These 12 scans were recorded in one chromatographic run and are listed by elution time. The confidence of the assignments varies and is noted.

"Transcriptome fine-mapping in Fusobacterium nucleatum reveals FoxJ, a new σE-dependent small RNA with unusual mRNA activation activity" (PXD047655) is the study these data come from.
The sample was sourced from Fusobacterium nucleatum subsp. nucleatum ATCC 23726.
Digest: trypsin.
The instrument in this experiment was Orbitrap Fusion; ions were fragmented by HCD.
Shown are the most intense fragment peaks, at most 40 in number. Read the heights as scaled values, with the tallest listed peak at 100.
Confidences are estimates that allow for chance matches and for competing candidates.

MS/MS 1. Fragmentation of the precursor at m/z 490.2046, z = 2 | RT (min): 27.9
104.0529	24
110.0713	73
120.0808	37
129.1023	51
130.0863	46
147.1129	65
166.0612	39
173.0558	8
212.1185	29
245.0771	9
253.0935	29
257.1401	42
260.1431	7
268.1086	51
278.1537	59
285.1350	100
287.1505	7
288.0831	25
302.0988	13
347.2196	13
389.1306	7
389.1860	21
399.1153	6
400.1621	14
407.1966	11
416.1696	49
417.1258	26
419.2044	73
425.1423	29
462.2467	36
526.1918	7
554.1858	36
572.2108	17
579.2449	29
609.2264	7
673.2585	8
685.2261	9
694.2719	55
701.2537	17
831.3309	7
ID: no peptide assigned

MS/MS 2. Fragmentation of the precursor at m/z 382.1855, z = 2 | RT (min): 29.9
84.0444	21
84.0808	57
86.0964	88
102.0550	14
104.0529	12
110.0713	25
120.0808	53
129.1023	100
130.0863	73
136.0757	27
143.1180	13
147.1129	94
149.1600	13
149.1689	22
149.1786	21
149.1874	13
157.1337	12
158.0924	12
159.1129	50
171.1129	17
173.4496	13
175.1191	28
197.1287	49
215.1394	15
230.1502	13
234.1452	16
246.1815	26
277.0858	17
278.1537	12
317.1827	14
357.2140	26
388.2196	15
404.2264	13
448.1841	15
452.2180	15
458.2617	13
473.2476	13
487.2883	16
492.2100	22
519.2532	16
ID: no confident match

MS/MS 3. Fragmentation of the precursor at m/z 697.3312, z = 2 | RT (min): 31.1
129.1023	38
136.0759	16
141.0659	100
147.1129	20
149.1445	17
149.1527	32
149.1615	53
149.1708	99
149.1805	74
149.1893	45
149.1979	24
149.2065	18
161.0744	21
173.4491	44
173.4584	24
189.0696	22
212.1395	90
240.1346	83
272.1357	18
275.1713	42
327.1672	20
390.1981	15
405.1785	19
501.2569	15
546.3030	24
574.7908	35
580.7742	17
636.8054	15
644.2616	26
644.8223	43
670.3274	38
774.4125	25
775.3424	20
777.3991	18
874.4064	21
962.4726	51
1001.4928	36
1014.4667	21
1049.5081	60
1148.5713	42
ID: no peptide assigned

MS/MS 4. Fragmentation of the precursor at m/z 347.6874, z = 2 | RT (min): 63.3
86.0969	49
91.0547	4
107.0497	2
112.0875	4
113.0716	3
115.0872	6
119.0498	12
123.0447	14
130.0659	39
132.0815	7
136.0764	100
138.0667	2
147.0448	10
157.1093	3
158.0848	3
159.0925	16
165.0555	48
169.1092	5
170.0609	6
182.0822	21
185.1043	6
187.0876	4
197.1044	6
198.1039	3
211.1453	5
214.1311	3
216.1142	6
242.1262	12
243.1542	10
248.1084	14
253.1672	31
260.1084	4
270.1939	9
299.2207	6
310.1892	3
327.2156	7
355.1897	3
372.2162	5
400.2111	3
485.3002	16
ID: none found

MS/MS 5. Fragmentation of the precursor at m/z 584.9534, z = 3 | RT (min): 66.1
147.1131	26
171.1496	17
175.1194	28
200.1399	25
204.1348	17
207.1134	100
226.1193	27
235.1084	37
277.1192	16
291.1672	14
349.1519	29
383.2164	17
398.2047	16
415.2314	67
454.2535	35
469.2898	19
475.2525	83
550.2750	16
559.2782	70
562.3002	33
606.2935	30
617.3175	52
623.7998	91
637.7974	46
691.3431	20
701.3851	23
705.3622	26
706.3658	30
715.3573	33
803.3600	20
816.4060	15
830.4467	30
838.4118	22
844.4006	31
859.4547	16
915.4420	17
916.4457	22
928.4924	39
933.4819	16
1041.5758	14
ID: unassigned
A peptide near this m/z would explain some peaks: AYNIVMPSSGK [z=2] - y1 147.1131, y2 204.1348, b2 235.1084, y3 291.1672, b3 349.1519, y5 475.2525, y6 606.2935, y7 705.3622

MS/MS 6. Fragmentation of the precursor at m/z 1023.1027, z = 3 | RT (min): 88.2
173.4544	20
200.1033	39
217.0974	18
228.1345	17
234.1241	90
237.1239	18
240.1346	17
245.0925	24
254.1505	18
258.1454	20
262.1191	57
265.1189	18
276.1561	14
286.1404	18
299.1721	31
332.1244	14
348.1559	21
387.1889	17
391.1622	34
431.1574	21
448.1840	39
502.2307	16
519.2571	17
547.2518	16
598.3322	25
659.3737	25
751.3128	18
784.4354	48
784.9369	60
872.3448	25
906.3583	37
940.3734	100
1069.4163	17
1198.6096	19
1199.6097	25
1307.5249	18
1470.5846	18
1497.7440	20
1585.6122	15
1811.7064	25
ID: unidentified

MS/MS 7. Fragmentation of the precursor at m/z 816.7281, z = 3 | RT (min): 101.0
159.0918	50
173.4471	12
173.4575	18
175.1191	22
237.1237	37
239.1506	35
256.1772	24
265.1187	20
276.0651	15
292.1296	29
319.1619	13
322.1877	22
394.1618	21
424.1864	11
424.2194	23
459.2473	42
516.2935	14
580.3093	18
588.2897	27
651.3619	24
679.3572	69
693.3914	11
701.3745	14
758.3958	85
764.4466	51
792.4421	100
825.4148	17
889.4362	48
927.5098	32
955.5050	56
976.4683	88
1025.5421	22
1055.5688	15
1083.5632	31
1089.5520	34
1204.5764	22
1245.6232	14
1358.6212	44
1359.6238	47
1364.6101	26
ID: no peptide assigned
A peptide near this m/z would explain some peaks: EAWGYGFQLGVNYK [z=2] - y3 424.2194, y5 580.3093, y6 693.3914, y9 1025.5421, y11 1245.6232

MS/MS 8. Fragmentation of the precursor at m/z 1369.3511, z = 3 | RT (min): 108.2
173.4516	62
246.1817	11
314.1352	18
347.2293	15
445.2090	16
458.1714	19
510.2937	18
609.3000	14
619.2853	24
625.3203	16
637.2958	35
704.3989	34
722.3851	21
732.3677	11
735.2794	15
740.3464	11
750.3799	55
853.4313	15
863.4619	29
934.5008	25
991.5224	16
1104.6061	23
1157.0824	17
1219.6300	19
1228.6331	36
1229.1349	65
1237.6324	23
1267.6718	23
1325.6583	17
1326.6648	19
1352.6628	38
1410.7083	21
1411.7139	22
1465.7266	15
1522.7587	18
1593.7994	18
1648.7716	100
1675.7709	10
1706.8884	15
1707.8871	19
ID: no reliable match

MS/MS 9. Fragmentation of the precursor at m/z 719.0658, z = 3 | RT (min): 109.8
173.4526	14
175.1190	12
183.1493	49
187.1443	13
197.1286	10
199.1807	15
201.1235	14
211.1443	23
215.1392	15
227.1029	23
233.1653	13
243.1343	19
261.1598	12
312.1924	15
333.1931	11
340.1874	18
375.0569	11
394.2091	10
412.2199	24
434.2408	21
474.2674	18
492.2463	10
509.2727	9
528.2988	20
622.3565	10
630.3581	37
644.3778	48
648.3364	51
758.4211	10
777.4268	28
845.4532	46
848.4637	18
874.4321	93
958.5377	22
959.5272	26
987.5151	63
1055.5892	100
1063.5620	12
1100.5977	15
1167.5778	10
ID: no peptide assigned

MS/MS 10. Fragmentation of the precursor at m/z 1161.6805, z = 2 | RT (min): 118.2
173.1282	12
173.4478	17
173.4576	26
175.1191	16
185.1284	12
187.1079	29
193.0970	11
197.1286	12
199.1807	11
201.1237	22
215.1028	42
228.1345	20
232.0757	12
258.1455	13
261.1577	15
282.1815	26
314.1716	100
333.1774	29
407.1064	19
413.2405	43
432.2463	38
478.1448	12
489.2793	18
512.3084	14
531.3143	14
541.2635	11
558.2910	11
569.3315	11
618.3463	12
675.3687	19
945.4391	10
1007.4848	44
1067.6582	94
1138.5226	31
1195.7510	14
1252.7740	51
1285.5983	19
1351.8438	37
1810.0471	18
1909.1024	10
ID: unassigned
A peptide near this m/z would explain some peaks: DVVVVGSSNIVGKPIAALILNSR [z=2] - y1 175.1191, b2 215.1028, b3 314.1716, b4 413.2405, y4 489.2793, b5 512.3084, b6 569.3315, y10 1067.6582, y11 1195.7510, y12 1252.7740, y13 1351.8438, y18 1810.0471

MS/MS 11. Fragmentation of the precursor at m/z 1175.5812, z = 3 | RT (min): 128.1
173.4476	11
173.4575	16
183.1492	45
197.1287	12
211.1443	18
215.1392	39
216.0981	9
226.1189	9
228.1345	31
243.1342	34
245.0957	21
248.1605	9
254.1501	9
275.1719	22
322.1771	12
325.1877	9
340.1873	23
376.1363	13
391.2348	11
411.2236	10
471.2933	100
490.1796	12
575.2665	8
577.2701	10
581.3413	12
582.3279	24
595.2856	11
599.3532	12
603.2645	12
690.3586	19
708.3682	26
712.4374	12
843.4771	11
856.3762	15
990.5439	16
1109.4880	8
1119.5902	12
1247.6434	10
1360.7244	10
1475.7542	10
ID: ELPLPM[+15.9949]M[+15.9949]NILNGGAHADSAVDVQEFMIQPVGAK
Confidence: 90%
Next best: nothing close
Error: +1.9 ppm | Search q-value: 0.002 | Residues the ladder does not order: E1-L2, L4-V22, P29-V30, G31-K33
Peak annotations: [(275.1719, "y3"), (471.2933, "y5"), (599.3532, "y6"), (712.4374, "y7"), (843.4771, "y8"), (990.5439, "y9"), (1119.5902, "y10"), (1247.6434, "y11"), (243.1342, "b2"), (340.1873, "b3"), (582.3279, "y6-17"), (322.1771, "b3-18"), (215.1392, "a2"), (183.1492, "int. LP-28"), (197.1287, "int. PV"), (211.1443, "int. LP"), (226.1189, "int. QP"), (228.1345, "int. NI"), (245.0957, "int. PM[+15.9949]"), (254.1501, "int. PVG"), (325.1877, "int. QPV")]

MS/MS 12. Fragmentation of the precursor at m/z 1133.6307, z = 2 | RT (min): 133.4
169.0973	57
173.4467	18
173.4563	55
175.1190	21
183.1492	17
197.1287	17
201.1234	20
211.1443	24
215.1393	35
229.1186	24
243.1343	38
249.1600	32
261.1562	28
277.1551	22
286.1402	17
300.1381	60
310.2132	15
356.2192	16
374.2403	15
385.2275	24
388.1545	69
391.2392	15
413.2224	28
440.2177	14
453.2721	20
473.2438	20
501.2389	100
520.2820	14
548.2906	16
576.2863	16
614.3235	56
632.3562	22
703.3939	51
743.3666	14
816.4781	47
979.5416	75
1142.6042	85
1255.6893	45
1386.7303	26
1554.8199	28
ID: unassigned